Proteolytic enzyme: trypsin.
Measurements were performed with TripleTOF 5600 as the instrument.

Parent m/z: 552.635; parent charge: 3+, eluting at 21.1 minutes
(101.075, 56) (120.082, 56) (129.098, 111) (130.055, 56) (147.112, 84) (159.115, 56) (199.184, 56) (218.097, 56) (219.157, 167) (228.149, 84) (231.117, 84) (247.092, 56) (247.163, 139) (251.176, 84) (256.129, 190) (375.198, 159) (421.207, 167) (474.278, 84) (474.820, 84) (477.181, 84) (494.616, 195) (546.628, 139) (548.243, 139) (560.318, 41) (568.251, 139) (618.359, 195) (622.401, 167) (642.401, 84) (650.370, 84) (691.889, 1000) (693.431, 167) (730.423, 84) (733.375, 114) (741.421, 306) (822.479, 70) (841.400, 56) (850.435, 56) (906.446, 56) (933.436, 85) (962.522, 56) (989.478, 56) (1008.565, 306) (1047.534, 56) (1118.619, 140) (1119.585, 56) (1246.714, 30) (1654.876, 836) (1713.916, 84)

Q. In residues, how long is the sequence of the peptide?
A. Residue count: 14.

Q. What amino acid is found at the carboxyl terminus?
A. Lysine, K.

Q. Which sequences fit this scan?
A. {"SSVFVQWEAPKHLK": "very strong"}

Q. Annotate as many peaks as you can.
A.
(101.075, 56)[none] (120.082, 56)[F immonium] (129.098, 111)[none] (130.055, 56)[none] (147.112, 84)[y1] (159.115, 56)[none] (199.184, 56)[none] (218.097, 56)[none] (219.157, 167)[none] (228.149, 84)[none] (231.117, 84)[none] (247.092, 56)[none] (247.163, 139)[none] (251.176, 84)[none] (256.129, 190)[b3-18] (375.198, 159)[int(FVQ)] (421.207, 167)[b4] (474.278, 84)[none] (474.820, 84)[none] (477.181, 84)[none] (494.616, 195)[y12^3] (546.628, 139)[precursor-18^3] (548.243, 139)[none] (560.318, 41)[none] (568.251, 139)[none] (618.359, 195)[y10^2] (622.401, 167)[y5] (642.401, 84)[none] (650.370, 84)[none] (691.889, 1000)[y11^2] (693.431, 167)[y6] (730.423, 84)[none] (733.375, 114)[none] (741.421, 306)[y12^2] (822.479, 70)[y7] (841.400, 56)[none] (850.435, 56)[none] (906.446, 56)[none] (933.436, 85)[none] (962.522, 56)[none] (989.478, 56)[none] (1008.565, 306)[y8] (1047.534, 56)[none] (1118.619, 140)[y9-18] (1119.585, 56)[y9-17] (1246.714, 30)[none] (1654.876, 836)[none] (1713.916, 84)[none]